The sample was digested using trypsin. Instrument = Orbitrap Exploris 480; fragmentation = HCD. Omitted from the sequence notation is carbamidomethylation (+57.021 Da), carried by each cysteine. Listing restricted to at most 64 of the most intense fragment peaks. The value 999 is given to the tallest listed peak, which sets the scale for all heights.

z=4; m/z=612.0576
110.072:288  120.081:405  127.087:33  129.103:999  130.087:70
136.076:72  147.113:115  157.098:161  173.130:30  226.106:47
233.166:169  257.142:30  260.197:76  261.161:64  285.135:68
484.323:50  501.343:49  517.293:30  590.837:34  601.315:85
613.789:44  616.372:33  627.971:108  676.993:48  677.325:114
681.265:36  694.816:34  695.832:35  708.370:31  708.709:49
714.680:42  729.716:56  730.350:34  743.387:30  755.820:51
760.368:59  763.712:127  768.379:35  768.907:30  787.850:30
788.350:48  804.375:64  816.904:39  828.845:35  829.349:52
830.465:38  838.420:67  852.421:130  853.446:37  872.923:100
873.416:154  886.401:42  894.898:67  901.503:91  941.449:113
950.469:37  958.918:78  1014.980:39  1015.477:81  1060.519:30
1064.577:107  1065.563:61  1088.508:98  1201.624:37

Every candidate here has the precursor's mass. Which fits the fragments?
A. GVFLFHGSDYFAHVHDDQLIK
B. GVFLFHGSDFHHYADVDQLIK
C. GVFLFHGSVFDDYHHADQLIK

B

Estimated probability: 99%
Fragment ions: immonium H 110.072, immonium F 120.081, a2 129.103, y1-NH3 130.087, immonium Y 136.076, y1 147.113, b2 157.098, internal-FL-CO 233.166, internal-FH-CO 257.142, y2 260.197, internal-FL 261.161, internal-FH 285.135, y4 501.343, y10++ 601.315, b11-H2O++ 613.789, y5 616.372, y16+++ 627.971, y17+++ 676.993, y17+++ 13C 677.325, y18+++ 714.680, y12++ 743.387, y19+++ 763.712, y7 830.465, y15++ 872.923, y8 901.503, y16++ 941.449, y17++ 1014.980, y17++ 13C 1015.477, y9 1064.577, y10 1201.624